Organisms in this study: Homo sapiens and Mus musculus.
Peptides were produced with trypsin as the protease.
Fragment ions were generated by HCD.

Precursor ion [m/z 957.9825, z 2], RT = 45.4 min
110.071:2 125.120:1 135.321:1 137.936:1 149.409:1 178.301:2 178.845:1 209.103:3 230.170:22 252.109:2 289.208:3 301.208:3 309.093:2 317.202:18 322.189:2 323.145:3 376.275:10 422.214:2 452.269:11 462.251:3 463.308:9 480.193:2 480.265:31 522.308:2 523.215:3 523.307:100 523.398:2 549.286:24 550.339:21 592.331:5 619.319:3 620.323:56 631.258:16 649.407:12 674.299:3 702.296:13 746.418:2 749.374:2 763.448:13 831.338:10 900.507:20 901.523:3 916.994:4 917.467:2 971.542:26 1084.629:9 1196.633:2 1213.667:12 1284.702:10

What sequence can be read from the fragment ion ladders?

The precursor at m/z 957.9825, charge 2+, has a neutral mass of 1913.950 Da.

The y-ion series, read from the C-terminus, with a start of 19.018 (water plus a proton):
y1 376.275: +357.257 = K(+229.16)
y2 463.308: +87.033 = S
y3 550.339: +87.031 = S
y4 649.407: +99.068 = V
y5 763.448: +114.041 = N
y6 900.507: +137.059 = H
y7 971.542: +71.035 = A
y8 1084.629: +113.087 = L/I
y9 1213.667: +129.038 = E
y10 1284.702: +71.035 = A
End of the y ladder to MH+: 630.26 = an unresolved gap

b ladder from the N-terminus, baseline proton = 1.007:
b1 317.202: +316.195 = S with the terminal +229.16
b2 480.265: +163.063 = Y
b3 631.258: +150.993 = C(+47.98)
b4 702.296: +71.038 = A
b5 831.338: +129.042 = E

Matched to [TMT6plex]-SYC[Trioxidation]AEIAHNVSSK[TMT6plex], 1913.956 Da calc. The masses do not tell L from I, so that choice is not read from the ladders.

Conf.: 90%
Ions assigned: 110.071 (H immonium), 209.103 (int AH), 230.170 (tag ion), 252.109 (int HN), 289.208 (a1), 317.202 (b1), 322.189 (int IAH), 323.145 (int AHN), 376.275 (y1), 422.214 (int AHNV), 452.269 (a2), 462.251 (b2-H2O), 463.308 (y2), 480.265 (b2), 550.339 (y3), 631.258 (b3), 649.407 (y4), 674.299 (a4), 702.296 (b4), 746.418 (y5-NH3), 763.448 (y5), 831.338 (b5), 900.507 (y6), 971.542 (y7), 1084.629 (y8), 1213.667 (y9), 1284.702 (y10)